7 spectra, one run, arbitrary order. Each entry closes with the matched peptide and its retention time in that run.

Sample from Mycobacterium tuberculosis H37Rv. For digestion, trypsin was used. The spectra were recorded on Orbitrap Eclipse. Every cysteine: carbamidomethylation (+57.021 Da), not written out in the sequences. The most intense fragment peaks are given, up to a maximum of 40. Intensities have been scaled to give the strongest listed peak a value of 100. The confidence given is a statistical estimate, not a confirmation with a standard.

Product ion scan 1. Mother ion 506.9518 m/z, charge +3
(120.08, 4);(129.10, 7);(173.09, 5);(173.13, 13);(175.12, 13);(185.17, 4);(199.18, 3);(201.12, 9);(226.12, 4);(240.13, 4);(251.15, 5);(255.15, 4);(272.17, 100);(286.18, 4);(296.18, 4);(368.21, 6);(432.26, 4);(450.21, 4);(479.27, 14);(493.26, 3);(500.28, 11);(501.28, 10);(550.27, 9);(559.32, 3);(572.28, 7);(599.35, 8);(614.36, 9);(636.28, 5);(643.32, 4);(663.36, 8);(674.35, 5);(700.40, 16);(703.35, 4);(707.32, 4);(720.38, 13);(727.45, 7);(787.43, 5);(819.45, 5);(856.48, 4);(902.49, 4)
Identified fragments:
272.17: y2+
700.40: y6+
175.12: y1+
173.13: VT-CO internal
720.38: b7+
500.28: y4+
501.28: prec-NH3+++
201.12: VT internal
550.27: b5+
599.35: y5+
663.36: b6+
251.15: b2+
819.45: b8+
255.15: y2-NH3+
902.49: b9-H2O+
703.35: b7-NH3+
856.48: y8+
493.26: b4+
Proposed peptide: LHNQGIGVTVIDPR
Match confidence: confident, 99%
Retention time: 65.9 min

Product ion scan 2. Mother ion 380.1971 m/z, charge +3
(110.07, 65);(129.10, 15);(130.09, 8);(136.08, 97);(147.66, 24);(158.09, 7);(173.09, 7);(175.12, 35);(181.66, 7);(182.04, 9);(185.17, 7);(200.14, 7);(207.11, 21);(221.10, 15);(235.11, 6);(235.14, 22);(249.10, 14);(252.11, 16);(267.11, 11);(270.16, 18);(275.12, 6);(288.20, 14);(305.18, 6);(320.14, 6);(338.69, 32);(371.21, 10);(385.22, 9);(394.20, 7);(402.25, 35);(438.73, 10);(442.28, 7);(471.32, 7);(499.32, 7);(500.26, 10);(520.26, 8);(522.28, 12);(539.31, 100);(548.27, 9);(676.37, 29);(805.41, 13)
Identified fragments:
539.31: y4+
136.08: Y immonium
110.07: H immonium
175.12: y1+
402.25: y3+
338.69: y5++
676.37: y5+
235.14: a2+
207.11: YA-CO internal
270.16: y4++
252.11: HN internal
288.20: y2+
249.10: EH-H2O internal
805.41: y6+
522.28: y4-NH3+
267.11: EH internal
438.73: y7++
385.22: y3-NH3+
520.26: y8++
394.20: y6-H2O++
158.09: y1-NH3+
235.11: YA internal
275.12: HH internal
Proposed peptide: VYAEHHNIR
Match confidence: confident, 99%
Retention time: 21.5 min

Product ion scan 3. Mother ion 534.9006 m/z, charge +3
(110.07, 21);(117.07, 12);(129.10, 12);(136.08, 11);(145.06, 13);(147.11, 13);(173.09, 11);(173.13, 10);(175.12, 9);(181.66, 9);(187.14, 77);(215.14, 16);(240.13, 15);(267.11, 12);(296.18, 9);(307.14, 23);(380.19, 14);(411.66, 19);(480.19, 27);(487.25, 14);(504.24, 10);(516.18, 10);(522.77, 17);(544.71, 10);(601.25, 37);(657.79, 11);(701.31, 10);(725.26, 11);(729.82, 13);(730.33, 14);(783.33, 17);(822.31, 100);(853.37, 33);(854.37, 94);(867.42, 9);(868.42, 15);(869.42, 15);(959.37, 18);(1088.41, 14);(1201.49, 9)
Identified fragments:
822.31: y6+
601.25: y9++
480.19: y7++
307.14: y2+
110.07: H immonium
411.66: y6++
959.37: y7+
730.33: y12++ 13C
380.19: IEH internal
1088.41: y8+
729.82: y12++
145.06: b2+
147.11: y1+
117.07: a2+
129.10: y1-H2O+
267.11: EH internal
657.79: y10++
725.26: y5+
701.31: y11++
544.71: y8++
516.18: PCEE internal
1201.49: y9+
Proposed peptide: GSGSIIEHPCEECK
Match confidence: confident, 99%
Retention time: 38.9 min

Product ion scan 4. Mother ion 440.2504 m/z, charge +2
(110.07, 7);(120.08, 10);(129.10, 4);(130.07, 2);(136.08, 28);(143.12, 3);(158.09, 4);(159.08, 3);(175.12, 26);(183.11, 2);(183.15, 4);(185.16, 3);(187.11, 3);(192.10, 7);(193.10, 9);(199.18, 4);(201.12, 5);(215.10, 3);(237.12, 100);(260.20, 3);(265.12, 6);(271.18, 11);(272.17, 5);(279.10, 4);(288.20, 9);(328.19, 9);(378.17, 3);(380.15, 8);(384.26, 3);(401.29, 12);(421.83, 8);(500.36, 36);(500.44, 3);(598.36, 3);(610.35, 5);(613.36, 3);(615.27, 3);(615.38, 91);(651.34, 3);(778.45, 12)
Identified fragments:
237.12: a2+
615.38: y5+
500.36: y4+
136.08: Y immonium
175.12: y1+
778.45: y6+
401.29: y3+
271.18: y2-NH3+
288.20: y2+
328.19: DVI internal
380.15: b3+
265.12: b2+
158.09: y1-NH3+
279.10: YD internal
215.10: DV internal
187.11: DV-CO internal
598.36: y5-NH3+
384.26: y3-NH3+
378.17: YDV internal
Proposed peptide: TYDVIIR
Match confidence: confident, 99%
Retention time: 61.2 min

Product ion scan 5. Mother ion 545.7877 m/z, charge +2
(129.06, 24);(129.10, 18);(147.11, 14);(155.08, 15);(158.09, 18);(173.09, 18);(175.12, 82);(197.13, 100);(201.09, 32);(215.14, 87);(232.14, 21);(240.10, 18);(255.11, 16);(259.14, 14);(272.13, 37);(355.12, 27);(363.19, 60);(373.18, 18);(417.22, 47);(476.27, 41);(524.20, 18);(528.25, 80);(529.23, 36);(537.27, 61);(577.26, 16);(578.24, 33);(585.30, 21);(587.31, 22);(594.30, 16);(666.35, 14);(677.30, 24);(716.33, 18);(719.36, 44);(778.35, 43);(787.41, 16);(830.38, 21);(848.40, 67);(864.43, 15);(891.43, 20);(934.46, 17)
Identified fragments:
175.12: y1+
537.27: prec-NH3++
585.30: b5+
716.33: b6+
158.09: y1-NH3+
934.46: y8+
259.14: y2-NH3+
Proposed peptide: RGEIEMVTR
Match confidence: confident, 99%
Another precursor seems to contribute: AELTVACDGR [z=2] - b2+ 201.09, y2+ 232.14, y5+ 578.24, y6+ 677.30, y7+ 778.35, y8+ 891.43
Retention time: 41.5 min

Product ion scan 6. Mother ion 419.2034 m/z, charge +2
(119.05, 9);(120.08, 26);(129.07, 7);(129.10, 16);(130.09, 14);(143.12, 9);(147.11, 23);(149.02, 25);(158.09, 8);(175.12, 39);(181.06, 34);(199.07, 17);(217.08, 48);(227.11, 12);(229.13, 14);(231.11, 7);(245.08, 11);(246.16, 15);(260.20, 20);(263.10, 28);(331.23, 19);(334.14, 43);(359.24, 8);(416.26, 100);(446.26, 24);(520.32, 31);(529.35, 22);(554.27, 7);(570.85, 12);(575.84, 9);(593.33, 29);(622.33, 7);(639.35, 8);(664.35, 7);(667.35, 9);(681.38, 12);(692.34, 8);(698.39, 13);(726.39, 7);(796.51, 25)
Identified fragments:
217.08: a2+
334.14: FDA internal
593.33: y5+
120.08: F immonium
446.26: y4+
147.11: y1+
260.20: y2+
331.23: y3+
129.10: y1-H2O+
130.09: y1-NH3+
245.08: b2+
Proposed peptide: DEFDALK
Match confidence: confident, 99%
Another precursor seems to contribute: NTSRPGLIGIAR [z=3] - y1+ 175.12, y2+ 246.16, y3+ 359.24, y4+ 416.26, y5+ 529.35, b7+ 726.39, y8+ 796.51
Retention time: 56.7 min

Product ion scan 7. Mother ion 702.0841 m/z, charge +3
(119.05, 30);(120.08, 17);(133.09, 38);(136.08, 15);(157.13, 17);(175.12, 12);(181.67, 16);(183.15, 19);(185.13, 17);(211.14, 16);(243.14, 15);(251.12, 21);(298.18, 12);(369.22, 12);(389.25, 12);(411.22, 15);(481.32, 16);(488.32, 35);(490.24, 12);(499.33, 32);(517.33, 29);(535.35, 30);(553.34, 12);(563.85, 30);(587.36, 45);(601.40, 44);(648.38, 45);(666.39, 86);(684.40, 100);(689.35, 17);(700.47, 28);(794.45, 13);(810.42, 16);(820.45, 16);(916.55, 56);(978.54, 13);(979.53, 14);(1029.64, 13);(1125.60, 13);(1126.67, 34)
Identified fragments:
916.55: y8+
601.40: y5+
488.32: y4+
1126.67: y10+
563.85: y10++
700.47: y6+
185.13: b2+
157.13: a2+
1029.64: y9+
389.25: y3+
298.18: PTV internal
175.12: y1+
369.22: APTV internal
553.34: b6+
Proposed peptide: ALAPTVAVSPAPISEVLVTLR
Match confidence: confident, 99%
Retention time: 114.3 min